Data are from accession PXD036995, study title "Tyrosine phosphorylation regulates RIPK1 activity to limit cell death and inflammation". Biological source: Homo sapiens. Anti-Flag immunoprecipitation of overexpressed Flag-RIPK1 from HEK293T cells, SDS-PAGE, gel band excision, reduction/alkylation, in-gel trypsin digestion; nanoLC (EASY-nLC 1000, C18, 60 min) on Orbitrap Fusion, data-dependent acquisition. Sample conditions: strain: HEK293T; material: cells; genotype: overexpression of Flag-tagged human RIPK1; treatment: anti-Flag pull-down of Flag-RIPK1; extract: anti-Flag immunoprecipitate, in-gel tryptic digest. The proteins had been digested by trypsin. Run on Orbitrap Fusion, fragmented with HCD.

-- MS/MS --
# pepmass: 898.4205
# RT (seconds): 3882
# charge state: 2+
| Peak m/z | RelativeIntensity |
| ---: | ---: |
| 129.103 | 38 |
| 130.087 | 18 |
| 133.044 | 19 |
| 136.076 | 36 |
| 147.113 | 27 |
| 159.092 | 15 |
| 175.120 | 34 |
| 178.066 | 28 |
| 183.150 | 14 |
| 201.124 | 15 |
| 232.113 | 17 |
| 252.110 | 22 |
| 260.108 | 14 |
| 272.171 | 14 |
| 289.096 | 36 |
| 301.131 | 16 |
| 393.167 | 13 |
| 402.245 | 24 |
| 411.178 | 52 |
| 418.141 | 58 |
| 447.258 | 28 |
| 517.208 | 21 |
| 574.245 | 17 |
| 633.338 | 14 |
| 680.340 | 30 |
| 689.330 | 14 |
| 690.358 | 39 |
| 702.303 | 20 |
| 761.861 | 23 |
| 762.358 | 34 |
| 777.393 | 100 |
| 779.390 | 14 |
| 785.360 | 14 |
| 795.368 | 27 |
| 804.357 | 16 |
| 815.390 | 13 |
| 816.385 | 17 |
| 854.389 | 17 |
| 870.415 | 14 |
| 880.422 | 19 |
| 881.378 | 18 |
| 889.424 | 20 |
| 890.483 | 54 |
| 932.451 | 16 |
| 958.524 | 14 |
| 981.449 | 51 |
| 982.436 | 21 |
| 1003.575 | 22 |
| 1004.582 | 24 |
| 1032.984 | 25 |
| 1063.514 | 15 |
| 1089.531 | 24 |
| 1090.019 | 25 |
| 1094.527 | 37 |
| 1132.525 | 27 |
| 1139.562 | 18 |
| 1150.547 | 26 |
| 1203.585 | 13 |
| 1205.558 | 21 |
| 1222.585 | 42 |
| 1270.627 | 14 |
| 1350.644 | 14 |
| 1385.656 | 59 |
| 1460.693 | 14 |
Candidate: SWHYQLWDYDQVR
Probability: 99%
Modified residues: none; Molecular formula: C84H110N22O23; Precursor error: +8.4 ppm; Explained intensity: 34%; Backbone bonds with an ion: 9 of 12; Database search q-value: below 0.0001; Taxon: Homo sapiens; Order taken from the database: S1-W2, Y9-D10, Q11-V12
Fragment ions: 175.120 y1 +R | 402.245 y3 +QV | 680.340 y5 +YD | 795.368 y6 +D | 981.449 y7 +W | 1094.527 y8 +L | 1222.585 y9 +Q | 1385.656 y10 +Y | 761.861 y11^2+ +H | 411.178 b3 +SWH | 574.245 b4 +Y | 702.303 b5 +Q | 815.390 b6 +L | 1205.558 y9-NH3 | 393.167 b3-H2O | 136.076 Imm-Y | 159.092 Imm-W | 762.358 y11^2+ isotope